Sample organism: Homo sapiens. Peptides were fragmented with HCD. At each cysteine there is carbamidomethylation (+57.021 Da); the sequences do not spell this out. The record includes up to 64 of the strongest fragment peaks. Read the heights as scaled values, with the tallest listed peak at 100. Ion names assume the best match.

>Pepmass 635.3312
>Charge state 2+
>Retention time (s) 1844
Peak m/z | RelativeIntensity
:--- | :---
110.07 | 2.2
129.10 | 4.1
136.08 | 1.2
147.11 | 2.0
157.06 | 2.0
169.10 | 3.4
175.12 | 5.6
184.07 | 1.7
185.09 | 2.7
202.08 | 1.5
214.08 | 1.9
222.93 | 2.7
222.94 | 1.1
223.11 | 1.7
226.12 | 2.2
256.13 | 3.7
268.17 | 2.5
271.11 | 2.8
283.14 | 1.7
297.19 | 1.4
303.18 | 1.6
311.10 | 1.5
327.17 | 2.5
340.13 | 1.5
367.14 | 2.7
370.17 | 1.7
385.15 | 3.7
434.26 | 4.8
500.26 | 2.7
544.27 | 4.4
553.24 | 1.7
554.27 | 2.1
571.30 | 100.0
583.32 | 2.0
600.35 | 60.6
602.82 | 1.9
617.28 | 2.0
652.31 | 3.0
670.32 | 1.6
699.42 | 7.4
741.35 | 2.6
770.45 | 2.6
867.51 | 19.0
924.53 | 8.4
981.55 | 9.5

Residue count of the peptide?
Peptide length = 14 residues.

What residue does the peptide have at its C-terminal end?
That is arginine (R).

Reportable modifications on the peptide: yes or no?
No, none.

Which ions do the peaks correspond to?
175.12 y1 +R
303.18 y2 +Q
600.35 y5 +PTV
699.42 y6 +V
770.45 y7 +A
867.51 y8 +P
434.26 y8^2
924.53 y9 +G
981.55 y10 +G
202.08 b3 +GGS
670.32 b9
583.32 y5-NH3
184.07 b3-H2O
271.11 b4-H2O
385.15 b6-H2O
553.24 b8-H2O
652.31 b9-H2O
169.10 internal PA
226.12 internal GPA
268.17 internal PAV
283.14 internal GGPA

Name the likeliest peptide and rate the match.
GGSSGGPAVPTVQR
Posterior probability: 99%

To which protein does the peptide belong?
Staphylococcal nuclease domain-containing protein 1 (SND1, Q7KZF4), residues 8 to 21.

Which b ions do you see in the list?
b3 and b9.

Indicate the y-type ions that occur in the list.
y1, y2, y5, y6, y7, y8, y9 and y10.

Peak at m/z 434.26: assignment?
Ion: y8^2. m/z: 434.26. Corresponds to the last 8 residues (PAVPTVQR), charge 2+.